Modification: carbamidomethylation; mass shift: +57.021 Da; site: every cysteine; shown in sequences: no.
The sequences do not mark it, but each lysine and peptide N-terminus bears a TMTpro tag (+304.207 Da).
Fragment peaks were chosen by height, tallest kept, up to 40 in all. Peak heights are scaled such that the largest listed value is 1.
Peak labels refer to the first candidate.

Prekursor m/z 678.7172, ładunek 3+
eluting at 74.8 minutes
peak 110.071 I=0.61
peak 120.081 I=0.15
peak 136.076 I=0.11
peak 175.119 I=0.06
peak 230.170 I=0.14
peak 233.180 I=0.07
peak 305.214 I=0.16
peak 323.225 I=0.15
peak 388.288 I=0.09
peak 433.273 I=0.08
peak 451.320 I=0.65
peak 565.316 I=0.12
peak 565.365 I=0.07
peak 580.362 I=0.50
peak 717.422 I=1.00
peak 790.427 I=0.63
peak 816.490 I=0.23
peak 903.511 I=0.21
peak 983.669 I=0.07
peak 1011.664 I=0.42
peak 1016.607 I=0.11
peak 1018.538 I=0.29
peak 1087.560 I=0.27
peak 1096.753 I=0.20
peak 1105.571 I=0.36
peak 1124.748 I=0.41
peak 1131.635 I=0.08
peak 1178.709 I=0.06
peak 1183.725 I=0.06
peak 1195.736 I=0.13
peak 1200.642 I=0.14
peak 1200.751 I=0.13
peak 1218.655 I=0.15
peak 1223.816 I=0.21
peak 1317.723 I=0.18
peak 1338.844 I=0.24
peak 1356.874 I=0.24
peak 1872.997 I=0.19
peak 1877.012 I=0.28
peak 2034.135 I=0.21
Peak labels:
451.320 y1
580.362 y2
717.422 y3
816.490 y4
1016.607 y6
1131.635 y7
433.273 b1
790.427 b4
903.511 b5
1018.538 b6
1105.571 b7
1218.655 b8
1317.723 b9
1087.560 b7-H2O
1200.642 b8-H2O
2034.135 parent
110.071 immonium H
305.214 whole tag
Best match: QEDLLDSLVHEK
Est. probability: 99%
Mods: only the fixed ones; Molecular formula: C77[13C]14H150N18[15N]4O29; Explained intensity: 62%; Cleavages seen: 9 of 11

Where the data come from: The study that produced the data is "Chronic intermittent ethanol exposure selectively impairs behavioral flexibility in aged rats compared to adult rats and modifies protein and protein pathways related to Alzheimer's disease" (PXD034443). Species sampled: Rattus norvegicus. Experimental condition: material: hippocampus; time: young adult (8 weeks old at start); tmt mix: ethanol gavage and water gavage rats; fraction: 19. Proteins were cut into peptides with trypsin. Note that the instrument was Q Exactive HF.